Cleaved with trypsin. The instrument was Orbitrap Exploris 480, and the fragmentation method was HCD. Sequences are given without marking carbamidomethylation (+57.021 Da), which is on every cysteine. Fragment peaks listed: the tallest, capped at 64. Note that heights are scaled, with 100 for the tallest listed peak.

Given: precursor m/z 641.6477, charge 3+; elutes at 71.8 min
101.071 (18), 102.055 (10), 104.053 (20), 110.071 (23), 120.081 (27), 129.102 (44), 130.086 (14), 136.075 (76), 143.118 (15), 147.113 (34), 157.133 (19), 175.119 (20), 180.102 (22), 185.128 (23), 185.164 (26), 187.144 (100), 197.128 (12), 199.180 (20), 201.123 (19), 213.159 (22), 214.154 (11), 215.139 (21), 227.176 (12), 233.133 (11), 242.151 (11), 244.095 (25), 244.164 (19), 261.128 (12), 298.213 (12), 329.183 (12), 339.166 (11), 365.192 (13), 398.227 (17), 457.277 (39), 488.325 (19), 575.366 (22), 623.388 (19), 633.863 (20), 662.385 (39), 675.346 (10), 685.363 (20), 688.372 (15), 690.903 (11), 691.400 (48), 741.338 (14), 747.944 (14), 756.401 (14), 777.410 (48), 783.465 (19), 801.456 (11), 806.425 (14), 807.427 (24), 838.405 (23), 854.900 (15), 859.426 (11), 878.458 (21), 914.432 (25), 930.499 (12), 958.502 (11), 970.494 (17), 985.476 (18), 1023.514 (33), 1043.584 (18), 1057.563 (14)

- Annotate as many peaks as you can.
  [(104.053, "imm. M"), (110.071, "imm. H"), (136.075, "imm. Y"), (175.119, "y1"), (187.144, "a2"), (197.128, "b2-H2O"), (215.139, "b2"), (329.183, "b3"), (365.192, "internal NLH"), (488.325, "y4"), (662.385, "y6"), (741.338, "y13 2+"), (777.410, "y7"), (854.900, "y15 2+"), (878.458, "y8"), (914.432, "b8")]

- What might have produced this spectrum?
  TINLHYGDMTDSSSLIR (99%)

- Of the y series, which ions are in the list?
  y1, y4, y6, y7, y8, y13 and y15.

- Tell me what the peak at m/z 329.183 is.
  m/z: 329.183 | Ion: b3 | Description: the first 3 residues (TIN), charge 1+

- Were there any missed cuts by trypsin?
  None were missed.

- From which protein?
  GDP-mannose 4,6-dehydratase (gmd, Q8A8E3, Bacteroides thetaiotaomicron), residues 60 to 76 (shared; other genes: 3).